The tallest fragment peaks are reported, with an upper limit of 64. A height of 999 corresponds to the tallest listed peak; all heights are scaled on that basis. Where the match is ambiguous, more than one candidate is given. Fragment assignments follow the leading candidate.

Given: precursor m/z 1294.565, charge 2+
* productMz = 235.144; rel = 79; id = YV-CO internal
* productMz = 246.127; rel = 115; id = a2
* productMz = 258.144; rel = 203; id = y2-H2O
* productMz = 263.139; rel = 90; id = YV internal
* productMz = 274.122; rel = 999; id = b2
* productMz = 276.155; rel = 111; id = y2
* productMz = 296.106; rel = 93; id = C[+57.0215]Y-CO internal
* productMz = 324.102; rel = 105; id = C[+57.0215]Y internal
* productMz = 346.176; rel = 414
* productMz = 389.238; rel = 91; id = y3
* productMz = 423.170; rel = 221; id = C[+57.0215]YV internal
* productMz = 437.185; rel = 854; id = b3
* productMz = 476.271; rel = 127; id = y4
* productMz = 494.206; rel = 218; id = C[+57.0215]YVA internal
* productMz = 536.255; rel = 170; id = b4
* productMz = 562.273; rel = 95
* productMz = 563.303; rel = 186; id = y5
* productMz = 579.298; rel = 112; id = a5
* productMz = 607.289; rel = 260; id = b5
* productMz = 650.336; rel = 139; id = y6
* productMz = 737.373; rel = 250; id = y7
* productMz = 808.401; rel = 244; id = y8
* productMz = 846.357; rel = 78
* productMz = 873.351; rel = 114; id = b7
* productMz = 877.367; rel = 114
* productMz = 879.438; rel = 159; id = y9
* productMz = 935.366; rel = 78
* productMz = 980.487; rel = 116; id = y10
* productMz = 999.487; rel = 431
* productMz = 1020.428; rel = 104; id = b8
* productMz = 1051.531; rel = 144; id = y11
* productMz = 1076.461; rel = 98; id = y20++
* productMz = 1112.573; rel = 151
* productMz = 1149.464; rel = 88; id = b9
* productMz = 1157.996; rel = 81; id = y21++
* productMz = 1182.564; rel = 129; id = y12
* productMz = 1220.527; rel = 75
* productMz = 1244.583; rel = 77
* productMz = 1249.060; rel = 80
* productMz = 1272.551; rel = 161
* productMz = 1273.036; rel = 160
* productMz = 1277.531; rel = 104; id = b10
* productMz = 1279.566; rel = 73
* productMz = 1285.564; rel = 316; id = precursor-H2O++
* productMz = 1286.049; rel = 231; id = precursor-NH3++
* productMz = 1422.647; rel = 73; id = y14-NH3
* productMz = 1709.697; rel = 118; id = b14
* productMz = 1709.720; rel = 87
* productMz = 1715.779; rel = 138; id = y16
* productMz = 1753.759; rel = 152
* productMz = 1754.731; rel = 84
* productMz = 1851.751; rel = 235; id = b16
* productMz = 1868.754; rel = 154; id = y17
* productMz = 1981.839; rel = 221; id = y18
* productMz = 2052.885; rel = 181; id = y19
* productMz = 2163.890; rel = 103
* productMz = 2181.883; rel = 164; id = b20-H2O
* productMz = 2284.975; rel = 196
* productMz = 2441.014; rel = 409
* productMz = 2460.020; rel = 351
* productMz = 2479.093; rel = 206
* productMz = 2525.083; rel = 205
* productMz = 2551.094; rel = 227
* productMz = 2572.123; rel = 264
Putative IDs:
1. LC[+57.0215]YVALDFEQEMATAASSSSLEK with a calcium ion in place of two protons (+37.947 Da); the site is not settled - 90%
Neutral mass: 2587.115 Da

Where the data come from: Sample source (organism): Rattus norvegicus. Protease: trypsin. Spectra from Q Exactive. The software merged each recognised isotope cluster into one peak at charge 1.